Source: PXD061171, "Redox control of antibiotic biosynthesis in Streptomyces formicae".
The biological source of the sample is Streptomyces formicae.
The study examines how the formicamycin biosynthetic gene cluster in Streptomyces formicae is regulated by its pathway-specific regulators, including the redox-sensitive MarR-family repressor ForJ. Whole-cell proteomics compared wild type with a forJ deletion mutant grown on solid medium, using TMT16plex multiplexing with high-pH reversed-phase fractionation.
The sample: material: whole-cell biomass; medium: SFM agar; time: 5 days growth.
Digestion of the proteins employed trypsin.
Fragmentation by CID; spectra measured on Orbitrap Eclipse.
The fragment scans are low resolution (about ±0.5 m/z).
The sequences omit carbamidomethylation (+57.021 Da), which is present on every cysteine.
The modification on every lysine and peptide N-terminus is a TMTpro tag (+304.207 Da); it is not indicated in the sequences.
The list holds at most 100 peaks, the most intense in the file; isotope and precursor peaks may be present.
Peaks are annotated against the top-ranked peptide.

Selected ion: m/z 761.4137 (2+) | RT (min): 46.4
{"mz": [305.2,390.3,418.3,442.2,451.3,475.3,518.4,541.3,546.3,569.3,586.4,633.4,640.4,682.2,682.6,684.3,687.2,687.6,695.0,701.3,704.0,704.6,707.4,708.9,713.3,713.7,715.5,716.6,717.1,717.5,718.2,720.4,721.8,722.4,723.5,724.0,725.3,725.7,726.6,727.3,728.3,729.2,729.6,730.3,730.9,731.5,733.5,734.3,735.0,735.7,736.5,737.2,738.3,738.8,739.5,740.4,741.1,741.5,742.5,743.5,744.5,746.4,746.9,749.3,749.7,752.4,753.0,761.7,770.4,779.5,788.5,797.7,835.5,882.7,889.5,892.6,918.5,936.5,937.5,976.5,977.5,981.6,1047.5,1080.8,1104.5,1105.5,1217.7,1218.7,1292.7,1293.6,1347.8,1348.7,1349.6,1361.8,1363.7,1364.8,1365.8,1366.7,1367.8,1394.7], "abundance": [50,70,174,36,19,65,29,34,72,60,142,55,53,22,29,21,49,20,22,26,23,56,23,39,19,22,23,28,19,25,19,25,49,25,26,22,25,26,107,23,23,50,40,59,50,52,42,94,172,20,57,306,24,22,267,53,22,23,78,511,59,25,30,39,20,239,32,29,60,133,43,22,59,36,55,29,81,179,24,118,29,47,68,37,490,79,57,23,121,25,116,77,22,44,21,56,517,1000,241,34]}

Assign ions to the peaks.
y6 at 586.4; y8 +TT at 788.5; y9 +T at 889.5; y10 +S at 976.5; y11 +A at 1047.5; y12 +G at 1104.5; b1 +L at 418.3; b2 +G at 475.3; b3 +A at 546.3; b4 +S at 633.4; b5 +T at 734.3; b6 +T at 835.5; b7 +T at 936.5; b12 at 1347.8; y6-NH3 at 569.3; y8-H2O at 770.4; b7-H2O at 918.5; a1 at 390.3; a3 at 518.4; precursor-H2O^2 at 752.4; b7 M+1 at 937.5; y10 M+1 at 977.5; y12 M+1 at 1105.5; b12 M+1 at 1348.7

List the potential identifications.
LGASTTTPGGAER (high)